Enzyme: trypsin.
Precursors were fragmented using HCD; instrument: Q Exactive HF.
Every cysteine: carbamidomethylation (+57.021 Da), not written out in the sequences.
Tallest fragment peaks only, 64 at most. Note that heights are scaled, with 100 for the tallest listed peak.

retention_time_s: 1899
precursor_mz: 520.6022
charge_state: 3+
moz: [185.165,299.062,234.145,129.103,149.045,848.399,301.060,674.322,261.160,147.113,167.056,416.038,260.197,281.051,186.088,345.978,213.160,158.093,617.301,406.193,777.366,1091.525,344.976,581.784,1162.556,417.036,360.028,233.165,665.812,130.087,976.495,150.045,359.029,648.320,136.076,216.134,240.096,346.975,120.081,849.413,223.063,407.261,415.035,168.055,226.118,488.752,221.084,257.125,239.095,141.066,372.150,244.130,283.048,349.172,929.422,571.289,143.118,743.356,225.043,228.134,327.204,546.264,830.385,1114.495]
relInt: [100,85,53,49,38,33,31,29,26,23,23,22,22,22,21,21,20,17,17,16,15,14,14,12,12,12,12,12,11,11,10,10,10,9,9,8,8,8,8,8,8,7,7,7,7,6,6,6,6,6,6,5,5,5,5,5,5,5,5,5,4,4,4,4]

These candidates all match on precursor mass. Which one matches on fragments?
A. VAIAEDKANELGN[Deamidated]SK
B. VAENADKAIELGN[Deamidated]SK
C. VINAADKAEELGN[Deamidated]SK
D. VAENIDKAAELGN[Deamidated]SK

C = VINAADKAEELGN[Deamidated]SK. b and y ion matches: 5 for A, 5 for B, 17 for C and 5 for D.

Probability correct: 0.99
Fragment ions: 147.113 = y1+ +K; 234.145 = y2+ +S; 349.172 = y3+ +N[Deamidated]; 406.193 = y4+ +G; 648.320 = y6+ +EL; 777.366 = y7+ +E; 848.399 = y8+ +A; 976.495 = y9+ +K; 488.752 = y9++; 1091.525 = y10+ +D; 546.264 = y10++; 1162.556 = y11+ +A; 581.784 = y11++; 617.301 = y12++ +A; 674.322 = y13++ +N; 213.160 = b2+ +VI; 327.204 = b3+ +N; 129.103 = y1-H2O+; 130.087 = y1-NH3+; 216.134 = y2-H2O+; 830.385 = y8-H2O+; 665.812 = y13-NH3++; 185.165 = a2+; 158.093 = internal-NA-CO; 186.088 = internal-NA; 228.134 = internal-IN; 244.130 = internal-DK; 257.125 = internal-NAA; 372.150 = internal-NAAD